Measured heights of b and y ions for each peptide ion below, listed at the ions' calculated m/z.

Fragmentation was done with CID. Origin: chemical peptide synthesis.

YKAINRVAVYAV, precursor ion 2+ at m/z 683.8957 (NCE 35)
• 292.166 → 300 "b2"
• 352.187 → 500 "y3"
• 363.203 → 200 "b3"
• 451.255 → 200 "y4"
• 458.772 → 300 "b8++"
• 476.287 → 300 "b4"
• 508.306 → 1300 "b9++"
• 522.292 → 100 "y5"
• 538.317 → 200 "y10++"
• 590.330 → 6001 "b5"
• 602.364 → 600 "y11++"
• 621.361 → 200 "y6"
• 625.356 → 10000 "b11++"
• 746.431 → 200 "b6"
• 777.462 → 100 "y7"
• 845.499 → 600 "b7"
• 891.505 → 700 "y8"
• 916.536 → 1100 "b8"
• 1004.589 → 500 "y9"
• 1015.605 → 2600 "b9"
• 1075.626 → 1899 "y10"
• 1178.668 → 200 "b10"

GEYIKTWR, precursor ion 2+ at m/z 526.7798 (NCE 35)
• 175.119 → 500 "y1"
• 187.071 → 600 "b2"
• 295.674 → 400 "y4++"
• 350.135 → 4500 "b3"
• 352.216 → 400 "y5++"
• 361.198 → 1300 "y2"
• 433.748 → 10000 "y6++"
• 462.246 → 5400 "y3"
• 463.219 → 2000 "b4"
• 498.269 → 800 "y7++"
• 590.341 → 7598 "y4"
• 591.314 → 1899 "b5"
• 692.361 → 400 "b6"
• 703.425 → 3301 "y5"
• 866.488 → 1400 "y6"
• 878.441 → 400 "b7"

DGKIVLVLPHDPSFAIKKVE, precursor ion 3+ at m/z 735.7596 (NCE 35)
• 247.129 → 100 "y2"
• 257.155 → 100 "b5++"
• 301.151 → 800 "b3"
• 313.697 → 200 "b6++"
• 344.224 → 200 "y6++"
• 363.231 → 100 "b7++"
• 375.224 → 500 "y3"
• 414.235 → 2500 "b4"
• 419.773 → 400 "b8++"
• 461.274 → 200 "y8++"
• 468.300 → 700 "b9++"
• 503.319 → 800 "y4"
• 509.800 → 2300 "y9++"
• 513.303 → 1801 "b5"
• 536.829 → 900 "b10++"
• 567.314 → 600 "y10++"
• 594.343 → 3201 "b11++"
• 616.403 → 800 "y5"
• 626.387 → 2400 "b6"
• 635.843 → 1700 "y11++"
• 642.869 → 500 "b12++"
• 684.370 → 7100 "y12++"
• 686.385 → 3701 "b13++"
• 687.440 → 4399 "y6"
• 725.456 → 2200 "b7"
• 740.912 → 800 "y13++"
• 759.919 → 300 "b14++"
• 790.446 → 2300 "y14++"
• 795.438 → 1100 "b15++"
• 834.508 → 500 "y7"
• 838.540 → 2900 "b8"
• 846.988 → 4700 "y15++"
• 851.980 → 1500 "b16++"
• 896.522 → 10000 "y16++"
• 916.027 → 600 "b17++"
• 921.540 → 300 "y8"
• 935.592 → 1200 "b9"
• 953.064 → 8101 "y17++"
• 980.075 → 1899 "b18++"
• 1017.112 → 700 "y18++"
• 1018.593 → 5298 "y9"
• 1029.609 → 2100 "b19++"
• 1072.651 → 300 "b10"
• 1133.620 → 600 "y10"
• 1187.678 → 800 "b11"
• 1270.679 → 200 "y11"
• 1367.732 → 700 "y12"

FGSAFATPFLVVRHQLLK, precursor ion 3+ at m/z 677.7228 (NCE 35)
• 205.097 → 164 "b2"
• 260.197 → 164 "y2"
• 292.129 → 328 "b3"
• 363.166 → 492 "b4"
• 510.235 → 492 "b5"
• 553.364 → 492 "y9++"
• 581.272 → 820 "b6"
• 626.898 → 1639 "y10++"
• 638.398 → 2295 "y5"
• 697.385 → 328 "b13++"
• 725.948 → 3606 "y12++"
• 761.467 → 6885 "y13++"
• 765.914 → 164 "b14++"
• 779.372 → 492 "b8"
• 794.500 → 328 "y6"
• 829.944 → 492 "b15++"
• 835.001 → 10000 "y14++"
• 870.520 → 3770 "y15++"
• 886.486 → 328 "b16++"
• 893.568 → 164 "y7"
• 914.036 → 5576 "y16++"
• 926.441 → 164 "b9"
• 943.028 → 2458 "b17++"
• 1138.593 → 164 "b11"

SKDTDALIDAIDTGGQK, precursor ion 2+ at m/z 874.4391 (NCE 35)
• 331.161 → 600 "b3"
• 332.193 → 500 "y3"
• 389.214 → 600 "y4"
• 432.209 → 600 "b4"
• 452.722 → 100 "y9++"
• 490.262 → 4800 "y5"
• 515.756 → 700 "b10++"
• 547.236 → 3000 "b5"
• 572.298 → 200 "b11++"
• 601.325 → 200 "y12++"
• 605.289 → 3999 "y6"
• 618.273 → 1600 "b6"
• 629.812 → 800 "b12++"
• 658.838 → 200 "y13++"
• 680.336 → 200 "b13++"
• 708.846 → 100 "b14++"
• 709.362 → 200 "y14++"
• 718.373 → 1899 "y7"
• 731.357 → 4099 "b7"
• 737.357 → 400 "b15++"
• 766.876 → 200 "y15++"
• 789.410 → 5400 "y8"
• 801.386 → 300 "b16++"
• 830.923 → 600 "y16++"
• 844.441 → 6299 "b8"
• 904.437 → 10000 "y9"
• 959.468 → 3601 "b9"
• 1017.521 → 8398 "y10"
• 1030.505 → 1500 "b10"
• 1130.605 → 4399 "y11"
• 1143.589 → 2900 "b11"
• 1201.642 → 5601 "y12"
• 1258.616 → 4600 "b12"
• 1316.669 → 1400 "y13"
• 1359.664 → 700 "b13"
• 1416.685 → 200 "b14"
• 1417.717 → 1899 "y14"
• 1473.707 → 300 "b15"
• 1532.744 → 2500 "y15"
• 1601.765 → 600 "b16"

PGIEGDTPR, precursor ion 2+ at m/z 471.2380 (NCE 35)
• 155.081 → 3000 "b2"
• 175.119 → 400 "y1"
• 268.166 → 2800 "b3"
• 272.172 → 1200 "y2"
• 273.138 → 100 "y5++"
• 373.219 → 6899 "y3"
• 394.201 → 400 "y7++"
• 397.208 → 4700 "b4"
• 454.230 → 700 "b5"
• 488.246 → 1100 "y4"
• 545.268 → 9902 "y5"
• 569.257 → 5698 "b6"
• 670.304 → 300 "b7"
• 674.310 → 10000 "y6"
• 767.357 → 200 "b8"
• 787.394 → 3101 "y7"
• 844.416 → 3999 "y8"